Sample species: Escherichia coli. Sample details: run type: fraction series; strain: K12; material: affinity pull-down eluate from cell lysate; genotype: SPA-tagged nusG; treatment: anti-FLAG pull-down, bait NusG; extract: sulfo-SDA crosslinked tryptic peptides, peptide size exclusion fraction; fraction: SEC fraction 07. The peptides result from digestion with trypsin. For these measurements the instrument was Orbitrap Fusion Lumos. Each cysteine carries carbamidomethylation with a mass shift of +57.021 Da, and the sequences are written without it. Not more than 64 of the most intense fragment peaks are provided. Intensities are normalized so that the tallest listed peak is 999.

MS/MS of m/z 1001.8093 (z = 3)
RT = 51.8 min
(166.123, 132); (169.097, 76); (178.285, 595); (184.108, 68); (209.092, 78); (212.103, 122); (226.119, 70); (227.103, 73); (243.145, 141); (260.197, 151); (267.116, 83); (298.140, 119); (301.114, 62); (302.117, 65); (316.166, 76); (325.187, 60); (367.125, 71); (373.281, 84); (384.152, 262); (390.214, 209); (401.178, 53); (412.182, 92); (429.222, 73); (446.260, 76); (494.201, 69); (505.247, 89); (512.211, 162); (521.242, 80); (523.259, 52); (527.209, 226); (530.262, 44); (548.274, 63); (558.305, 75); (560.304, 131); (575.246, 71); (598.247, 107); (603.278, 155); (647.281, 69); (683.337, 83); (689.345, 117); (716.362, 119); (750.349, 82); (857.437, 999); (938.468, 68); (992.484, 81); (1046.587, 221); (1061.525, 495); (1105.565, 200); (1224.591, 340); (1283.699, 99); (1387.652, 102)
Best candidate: NKFPAFTGELPNGDQYYGFPAENDALK (prob. 99%)
Elemental formula: C138H195N33O43
Explained intensity: 68%
Bond coverage: 14 of 26
Protein: N-methyl-L-tryptophan oxidase (solA, P58523)
Position in protein: 233-259
Protein's organism: Escherichia coli
Ions assigned: y3^2 166.123, PA internal 169.097, PN-28 internal 184.108, PN internal 212.103, b2-17 226.119, b2 243.145, y2 260.197, PAE internal 298.140, GDQ internal 301.114, FPA internal 316.166, LPN internal 325.187, PNGD internal 384.152, b3 390.214, PAEN internal 412.182, y8^2 429.222, y4 446.260, QYYG internal 512.211, PAEND internal 527.209, b5 558.305, y5 560.304, PAENDA internal 598.247, PAFTGE internal 603.278, y6 689.345, y8 857.437, b9 992.484, y10 1061.525, b10 1105.565, y11 1224.591, y12 1387.652